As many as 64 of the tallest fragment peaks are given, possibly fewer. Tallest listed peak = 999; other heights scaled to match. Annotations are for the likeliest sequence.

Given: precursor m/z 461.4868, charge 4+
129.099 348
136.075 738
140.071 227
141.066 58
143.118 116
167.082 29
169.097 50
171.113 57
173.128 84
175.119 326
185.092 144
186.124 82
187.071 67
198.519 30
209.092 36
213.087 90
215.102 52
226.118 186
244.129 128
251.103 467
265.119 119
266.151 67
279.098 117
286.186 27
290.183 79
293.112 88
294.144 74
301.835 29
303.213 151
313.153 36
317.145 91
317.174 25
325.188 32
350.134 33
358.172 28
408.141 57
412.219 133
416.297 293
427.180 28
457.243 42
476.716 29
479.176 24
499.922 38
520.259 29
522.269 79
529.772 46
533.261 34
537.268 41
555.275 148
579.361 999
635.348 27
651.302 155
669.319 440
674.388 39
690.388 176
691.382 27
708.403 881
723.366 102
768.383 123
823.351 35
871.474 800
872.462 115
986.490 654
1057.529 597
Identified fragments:
  175.119 y1
  303.213 y2
  416.297 y3
  579.361 y4
  290.183 y4 2+
  708.403 y5
  871.474 y6
  986.490 y7
  1057.529 y8
  286.186 y2-NH3
  690.388 y5-H2O
  691.382 y5-NH3
  520.259 y8-H2O 2+
  213.087 b2-H2O
  427.180 b4-H2O
  555.275 b5-H2O
  669.319 b6-H2O
  768.383 b7-H2O
  143.118 int VA-CO
  171.113 int VA
  187.071 int AD
  215.102 int VD
  244.129 int DK
  251.103 int DY-CO
  265.119 int YE-CO
  279.098 int DY
  293.112 int YE
  350.134 int ADY
  358.172 int DKN
  408.141 int DYE
  457.243 int VDKN
  479.176 int ADYE
  136.075 immonium Y
Best candidate: ETVDKNVADYEYLKR
Assignment confidence: very strong, 99%
Not ruled out: -
Modifications: none
Elemental formula: C81H127N21O28
Theoretical neutral mass: 1841.9159 Da
Error: +1.2 ppm
Share of listed intensity explained: 76%
Bonds covered: 8 of 14
From protein: P-loop containing nucleoside triphosphate hydrolase protein (SMACR_08099, A0A8S8ZKT5)
Location: 342-356

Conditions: Sampled organism(s): Sordaria macrospora. Conditions of this sample: strain: R19027 (wild type); genotype: wild type; genome: PRJNA391581; material: mycelium; time: 7 days; medium: BMM liquid medium; method: trypsin digestion, pH 8. The digesting enzyme was trypsin.